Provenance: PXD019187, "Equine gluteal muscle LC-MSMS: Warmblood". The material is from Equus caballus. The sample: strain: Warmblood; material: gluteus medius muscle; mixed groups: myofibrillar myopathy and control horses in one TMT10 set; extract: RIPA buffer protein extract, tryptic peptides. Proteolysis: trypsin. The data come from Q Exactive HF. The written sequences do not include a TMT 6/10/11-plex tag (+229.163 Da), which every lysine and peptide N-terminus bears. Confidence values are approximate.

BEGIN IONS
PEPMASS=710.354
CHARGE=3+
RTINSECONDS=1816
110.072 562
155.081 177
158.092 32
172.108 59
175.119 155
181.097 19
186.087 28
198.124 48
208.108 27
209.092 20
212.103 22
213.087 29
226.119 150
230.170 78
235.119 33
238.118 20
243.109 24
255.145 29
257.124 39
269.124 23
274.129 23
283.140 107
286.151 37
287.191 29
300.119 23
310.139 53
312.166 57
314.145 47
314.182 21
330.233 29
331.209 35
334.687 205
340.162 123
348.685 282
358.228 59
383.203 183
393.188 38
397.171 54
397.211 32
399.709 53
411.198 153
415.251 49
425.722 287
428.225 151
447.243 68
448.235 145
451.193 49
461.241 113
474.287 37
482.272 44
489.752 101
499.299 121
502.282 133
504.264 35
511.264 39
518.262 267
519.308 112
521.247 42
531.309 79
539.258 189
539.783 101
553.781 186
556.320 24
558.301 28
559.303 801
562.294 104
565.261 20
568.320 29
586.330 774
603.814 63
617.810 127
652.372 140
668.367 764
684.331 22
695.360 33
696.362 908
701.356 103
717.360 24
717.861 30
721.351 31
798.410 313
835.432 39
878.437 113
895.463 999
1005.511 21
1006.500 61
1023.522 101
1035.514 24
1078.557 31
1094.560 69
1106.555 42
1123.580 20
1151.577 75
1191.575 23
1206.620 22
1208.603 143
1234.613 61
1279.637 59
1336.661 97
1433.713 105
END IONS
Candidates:
1. GAGSGHPGAGGAQPPDSPAGVR (99%)
Modified residues: only the fixed ones
Elemental formula: C86[13C]4H142N29[15N]O30
Share of listed intensity explained: 83%
Backbone bonds with an ion: 19 of 21
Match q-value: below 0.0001
Order not fixed by the main ion series: P18-A19, G20-V21
Fragment ions:
110.072	imm H
155.081	int. PG
158.092	y1-NH3
175.119	y1
186.087	int. GAG
198.124	int. QP-CO
213.087	int. PD
226.119	int. QP
230.170	tag ion
235.119	int. HP
243.109	int. GAGG
257.124	int. GAQ
283.140	int. PGAG
287.191	b1
300.119	int. PDS
310.139	int. PPD
314.145	int. GGAQ
314.182	y3-NH3
330.233	a2
331.209	y3
340.162	int. PGAGG
348.685	b6++
358.228	b2
397.171	int. PPDS
397.211	b7++
399.709	y8++
411.198	int. PGAGGA
415.251	b3
425.722	b8++
448.235	y9++
461.241	b9++
474.287	a4
482.272	y5-NH3
489.752	b10++
499.299	y5
502.282	b4
518.262	b11++
531.309	a5
553.781	b12++
559.303	b5
565.261	int. PPDSPA
568.320	y6-H2O
586.330	y6
617.810	b13++
668.367	a6
684.331	y7-NH3
696.362	b6
701.356	y7
717.360	y16++
717.861	y16++ isotope
798.410	y8
878.437	y9-NH3
895.463	y9
1005.511	y10-H2O
1006.500	y10-NH3
1023.522	y10
1035.514	b11
1078.557	a12
1094.560	y11
1106.555	b12
1151.577	y12
1191.575	y13-NH3
1206.620	a13
1208.603	y13
1234.613	b13
1279.637	y14
1336.661	y15
1433.713	y16